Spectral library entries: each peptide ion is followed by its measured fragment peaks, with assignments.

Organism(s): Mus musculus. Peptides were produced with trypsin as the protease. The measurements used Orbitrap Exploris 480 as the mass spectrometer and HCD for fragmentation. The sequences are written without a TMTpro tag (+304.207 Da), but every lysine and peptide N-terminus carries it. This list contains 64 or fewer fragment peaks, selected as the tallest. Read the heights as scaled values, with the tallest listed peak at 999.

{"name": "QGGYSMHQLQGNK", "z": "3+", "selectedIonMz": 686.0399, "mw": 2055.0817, "mz_array": [797.417,928.459,622.389,597.293,541.777,750.448,863.534,451.323,710.384,654.398,533.263,266.127,305.216,900.464,779.406,733.420,388.290,519.265,819.458,433.275,547.319,489.339,565.367,910.449,376.253,1065.521,155.094,1147.649,230.172,948.489,583.296,233.182,682.390,136.077,883.457,197.130,769.423,1037.523,390.207,242.152,942.986,950.492,1128.656,490.299,974.570,534.362,992.597,506.367,991.592,269.109,232.179,640.339,654.339,214.157,814.444,484.200,1149.664,812.922,1039.460,761.311,202.109,251.206,558.361,1194.580], "intensity_array": [999,994,840,631,518,418,410,364,363,354,353,311,297,286,255,253,251,243,239,237,233,212,207,194,188,186,182,160,132,127,121,120,113,111,108,107,105,103,102,101,91,90,88,82,82,78,77,76,76,76,72,68,66,63,62,61,61,59,59,57,57,57,57,55], "assignment": ["b5","b6","y3","b8^2","","y4","y5","y1","b4","","b7^2","int. HQ","intact tag","a6","b5-H2O","y4-NH3","","","","b1","b3","","y2","b6-H2O","","b7","","","","","","","a4","immonium Y","","","a5","a7","","int. QL","","","y7","b2","y6-NH3","","y6 13C","","y6","int. MH","","","","int. QL-CO","","int. SMHQ","","","","","","","",""]}
Reliability: very strong

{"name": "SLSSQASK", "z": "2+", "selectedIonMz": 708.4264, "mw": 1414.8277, "mz_array": [691.424,175.120,1260.725,1259.720,1255.708,515.424,1258.718,230.172,1254.712,807.459,392.249,609.393,878.497,538.356,451.323,305.216,690.441,592.367,911.518,824.486,505.334,435.305,1186.681,679.399,1111.636,648.418,674.395,676.420,229.131,965.531,445.291,737.453,1024.604,332.208,1253.717,1243.713,483.280,233.182,246.158,779.464,463.299,534.335,158.093,789.451,342.216,388.290,616.382,983.540,477.338,1242.706,696.424,1241.707,350.212,673.416,1237.696,678.440,516.326,1183.677,1240.708,237.133,699.421,472.328,1191.698,661.389], "intensity_array": [999,669,641,502,430,415,399,327,278,267,264,251,242,231,214,190,183,182,177,150,147,132,131,118,115,110,99,98,98,96,95,87,85,85,81,81,79,79,78,78,77,75,74,71,70,69,69,68,65,64,61,54,54,53,49,49,49,49,48,46,46,45,44,43], "assignment": ["","","","","","","","","","b5","b1","y3","b6","y2","y1","intact tag","","b3","y6","y5","b2","","","b4","","","","","","b7","","y4","y7","","","","","","","a5","","","","b5-H2O","","","","","a2","","","","","","","","","","","","parent-H2O^2","","","b4-H2O"]}
Reliability: very strong